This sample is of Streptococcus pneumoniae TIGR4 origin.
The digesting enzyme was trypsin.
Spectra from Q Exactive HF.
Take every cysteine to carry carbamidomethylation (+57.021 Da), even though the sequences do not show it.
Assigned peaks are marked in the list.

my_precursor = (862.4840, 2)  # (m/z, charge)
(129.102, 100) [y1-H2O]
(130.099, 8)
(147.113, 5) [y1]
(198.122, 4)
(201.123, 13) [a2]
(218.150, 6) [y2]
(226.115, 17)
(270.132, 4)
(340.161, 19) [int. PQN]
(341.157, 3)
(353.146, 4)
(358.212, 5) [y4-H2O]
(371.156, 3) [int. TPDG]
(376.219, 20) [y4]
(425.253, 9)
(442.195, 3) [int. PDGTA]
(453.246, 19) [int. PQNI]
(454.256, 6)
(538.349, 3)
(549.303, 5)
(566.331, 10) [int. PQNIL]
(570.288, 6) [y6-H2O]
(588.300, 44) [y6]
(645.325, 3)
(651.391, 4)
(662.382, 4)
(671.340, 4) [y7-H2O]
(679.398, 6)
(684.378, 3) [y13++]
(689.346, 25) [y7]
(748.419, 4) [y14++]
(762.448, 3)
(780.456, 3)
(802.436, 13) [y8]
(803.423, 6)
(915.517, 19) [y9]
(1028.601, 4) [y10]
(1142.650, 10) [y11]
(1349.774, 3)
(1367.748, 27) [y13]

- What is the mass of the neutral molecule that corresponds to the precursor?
  Result 1722.953 Da; calc: (m/z − 1.00728) × 2.

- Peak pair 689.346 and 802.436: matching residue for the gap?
  Here the gap is 113.090, a match for leucine or isoleucine (L/I) with its residue mass of 113.084.

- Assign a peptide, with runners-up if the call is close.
  DLKPQNILLTPDGTAK
Estimated confidence: 0.99
Next best: nothing close

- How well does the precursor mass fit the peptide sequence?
  Theoretical m/z = 862.4831, thus error = +1.1 ppm.

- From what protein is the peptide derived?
  Serine/threonine-protein kinase StkP (stkP, Q97PA9), residues 136 to 151.

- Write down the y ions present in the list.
  y1, y2, y4, y6, y7, y8, y9, y10, y11, y13 and y14.

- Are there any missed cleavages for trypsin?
  None were missed.